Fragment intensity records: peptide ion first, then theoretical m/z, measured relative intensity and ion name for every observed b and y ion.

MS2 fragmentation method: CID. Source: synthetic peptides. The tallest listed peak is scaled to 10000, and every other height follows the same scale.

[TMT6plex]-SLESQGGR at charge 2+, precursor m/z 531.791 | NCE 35
175.119 1300 (y1) / 232.140 100 (y2) / 289.162 900 (y3)
317.151 200 (y6 2+) / 317.202 1899 (b1) / 373.693 100 (y7 2+)
417.220 1000 (y4) / 430.286 2100 (b2) / 504.252 10000 (y5)
559.329 7202 (b3) / 633.295 2000 (y6) / 646.361 2400 (b4)
746.379 2900 (y7) / 774.419 3101 (b5) / 831.441 1000 (b6)
888.462 3601 (b7)

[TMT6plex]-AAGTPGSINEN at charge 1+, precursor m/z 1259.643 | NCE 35
372.244 700 (b2) / 429.266 1200 (b3) / 530.314 6299 (b4)
627.366 100 (b5) / 684.388 1200 (b6) / 730.337 6899 (y7)
771.420 3999 (b7) / 831.384 600 (y8) / 884.504 4500 (b8)
888.406 300 (y9) / 959.443 500 (y10) / 998.547 3501 (b9)
1127.589 10000 (b10)

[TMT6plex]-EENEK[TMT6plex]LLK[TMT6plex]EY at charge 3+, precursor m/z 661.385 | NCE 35
359.213 1000 (b1) / 488.255 1200 (b2) / 544.803 1300 (b5 2+)
601.345 10000 (b6 2+) / 602.298 1000 (b3) / 626.407 3601 (y6 2+)
668.382 900 (y3) / 690.929 500 (y7 2+) / 731.341 1400 (b4)
747.950 2300 (y8 2+) / 781.466 1300 (y4) / 812.472 2100 (y9 2+)
836.516 200 (b8 2+) / 894.550 800 (y5) / 1201.683 100 (b6)
1314.767 100 (b7)